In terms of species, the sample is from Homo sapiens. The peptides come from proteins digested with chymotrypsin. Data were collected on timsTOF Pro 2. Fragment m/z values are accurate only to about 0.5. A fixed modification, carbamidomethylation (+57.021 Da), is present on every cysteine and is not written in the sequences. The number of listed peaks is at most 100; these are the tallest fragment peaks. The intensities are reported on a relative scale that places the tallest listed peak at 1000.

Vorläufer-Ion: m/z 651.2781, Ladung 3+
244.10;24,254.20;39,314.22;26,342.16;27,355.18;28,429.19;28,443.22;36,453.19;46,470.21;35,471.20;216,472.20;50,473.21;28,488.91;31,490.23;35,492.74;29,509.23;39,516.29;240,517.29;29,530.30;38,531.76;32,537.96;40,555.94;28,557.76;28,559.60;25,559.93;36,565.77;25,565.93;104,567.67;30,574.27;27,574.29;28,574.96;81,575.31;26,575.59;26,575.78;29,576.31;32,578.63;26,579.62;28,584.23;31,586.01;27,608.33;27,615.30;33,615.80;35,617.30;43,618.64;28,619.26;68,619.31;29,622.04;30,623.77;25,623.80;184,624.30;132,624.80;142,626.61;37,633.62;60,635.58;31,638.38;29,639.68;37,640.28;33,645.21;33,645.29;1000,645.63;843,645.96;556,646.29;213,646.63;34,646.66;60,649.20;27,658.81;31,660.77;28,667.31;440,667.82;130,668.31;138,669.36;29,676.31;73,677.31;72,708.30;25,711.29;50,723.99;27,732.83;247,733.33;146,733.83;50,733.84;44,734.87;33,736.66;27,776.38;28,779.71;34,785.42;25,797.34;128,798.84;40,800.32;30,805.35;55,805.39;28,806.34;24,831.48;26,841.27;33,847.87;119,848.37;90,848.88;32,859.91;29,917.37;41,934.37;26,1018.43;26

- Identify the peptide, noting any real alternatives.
    QETEMSPSKEECPRPM(+15.99) (prob. 0.98)

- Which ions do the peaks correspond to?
  m/z 471.20: b4-17
m/z 472.20: b4-17+i
m/z 516.29: y4
m/z 517.29: y4+i
m/z 619.26: b5
m/z 623.80: y10^2
m/z 645.29: parent-18^3
m/z 667.31: y11^2
m/z 676.31: y5
m/z 732.83: y12^2
m/z 797.34: y13^2
m/z 805.35: y6
m/z 847.87: y14^2
m/z 934.37: y7
m/z 1018.43: b9

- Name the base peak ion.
  For m/z 645.29, the assignment is parent-18^3: the whole peptide after loss of water.

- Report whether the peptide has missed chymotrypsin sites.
  No site was missed.